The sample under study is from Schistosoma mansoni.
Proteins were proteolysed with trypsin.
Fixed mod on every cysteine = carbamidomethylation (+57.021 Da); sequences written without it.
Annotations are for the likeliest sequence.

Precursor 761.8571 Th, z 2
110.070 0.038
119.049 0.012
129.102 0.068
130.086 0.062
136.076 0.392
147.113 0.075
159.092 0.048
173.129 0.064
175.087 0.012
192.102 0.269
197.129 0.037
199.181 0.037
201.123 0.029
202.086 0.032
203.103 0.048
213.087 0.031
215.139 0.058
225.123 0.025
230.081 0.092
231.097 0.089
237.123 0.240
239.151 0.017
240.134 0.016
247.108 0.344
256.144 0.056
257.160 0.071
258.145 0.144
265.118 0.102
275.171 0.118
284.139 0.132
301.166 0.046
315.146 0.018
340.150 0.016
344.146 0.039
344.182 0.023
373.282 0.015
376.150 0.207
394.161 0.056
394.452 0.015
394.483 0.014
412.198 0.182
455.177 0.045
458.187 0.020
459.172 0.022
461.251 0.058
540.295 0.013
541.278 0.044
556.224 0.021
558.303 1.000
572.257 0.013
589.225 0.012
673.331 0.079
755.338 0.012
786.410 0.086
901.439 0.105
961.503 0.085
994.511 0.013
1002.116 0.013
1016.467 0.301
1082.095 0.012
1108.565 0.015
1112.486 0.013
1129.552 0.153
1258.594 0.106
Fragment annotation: 129.102 is y1-H2O | 130.086 is y1-NH3 | 136.076 is Y immonium | 147.113 is y1 | 159.092 is W immonium | 203.103 is int(TE-CO) | 213.087 is int(DP) | 231.097 is int(TE) | 237.123 is a2 | 247.108 is b2-H2O | 256.144 is int(PW-CO) | 257.160 is y2-H2O | 258.145 is y2-NH3 | 265.118 is b2 | 275.171 is y2 | 284.139 is int(PW) | 315.146 is int(WQ) | 344.146 is int(LDD) | 344.182 is int(TEL) | 376.150 is b3-H2O | 394.161 is b3 | 412.198 is int(PWQ) | 459.172 is int(DDLD) | 461.251 is y3 | 540.295 is y4-H2O | 541.278 is y4-NH3 | 558.303 is y4 | 673.331 is y5 | 786.410 is y6 | 901.439 is y7 | 1016.467 is y8 | 1129.552 is y9 | 1258.594 is y10
First choice: YTELDDLDPWQK (secure, 99%)
Modified residues: none
Molecular formula: C69H99N15O24
Precursor error: +0.6 ppm
Share of listed intensity explained: 80%
Cleavages seen: 10 of 11
From protein: Hypotheticial protein (G4LXS5)
Residues: 24-35
Taxon: Schistosoma mansoni
Neutral mass: 1521.700 Da